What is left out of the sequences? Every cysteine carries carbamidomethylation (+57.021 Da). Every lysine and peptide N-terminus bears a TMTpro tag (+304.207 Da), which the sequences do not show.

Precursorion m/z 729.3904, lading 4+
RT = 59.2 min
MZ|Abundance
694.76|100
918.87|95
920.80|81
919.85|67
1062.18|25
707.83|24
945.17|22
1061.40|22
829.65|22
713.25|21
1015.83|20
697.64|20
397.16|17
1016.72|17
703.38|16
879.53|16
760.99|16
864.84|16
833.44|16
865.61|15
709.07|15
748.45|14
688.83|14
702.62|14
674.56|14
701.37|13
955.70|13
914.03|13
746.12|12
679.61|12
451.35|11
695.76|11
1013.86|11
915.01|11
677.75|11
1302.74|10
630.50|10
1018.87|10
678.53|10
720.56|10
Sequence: ITDNMFCAGYKPDEGKR
Match probability: 99%
PTMs: only the fixed ones | Chemical formula: C109[13C]21H207N27[15N]6O37S2 | Calculated monoisotopic mass: 2913.5299 Da | Precursor mass error: +0.9 ppm | Cleavages seen: 8 of 16 | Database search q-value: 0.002 | Protein: Prothrombin (F2, P00734) | Position in protein: 544-560 | Protein's organism: Homo sapiens | Precursor neutral mass: 2913.532 Da | Order not fixed by the main ion series: T2-N4, G9-K11, P12-D13, E14-R17
Peak assignments:
| m/z | ion |
|---|---|
| 945.17 | y_11(2+) |
| 1061.40 | b_13(2+) |
| 829.65 | y_9(2+) |
| 879.53 | b_5 |
| 864.84 | y_10(2+) |
| 833.44 | y_16(3+) |
| 748.45 | b_4 |
| 955.70 | b_11(2+) |
| 679.61 | y_12(3+) |
| 630.50 | y_11(3+) |
| 1018.87 | y_12(2+) |

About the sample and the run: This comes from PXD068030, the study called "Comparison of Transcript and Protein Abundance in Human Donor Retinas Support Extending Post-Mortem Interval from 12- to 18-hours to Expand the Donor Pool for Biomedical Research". Sample from Homo sapiens. Recorded for this sample: material: retina (macular punch inferior to fovea); mixed in multiplex: post-mortem interval 12 h and 18 h, 7 donors; fraction: high pH fraction 32% acetonitrile. The peptides come from proteins digested with trypsin. Mass spectrometer Orbitrap Eclipse, fragmentation CID. Fragments were measured at unit resolution, so match them within 0.5 m/z.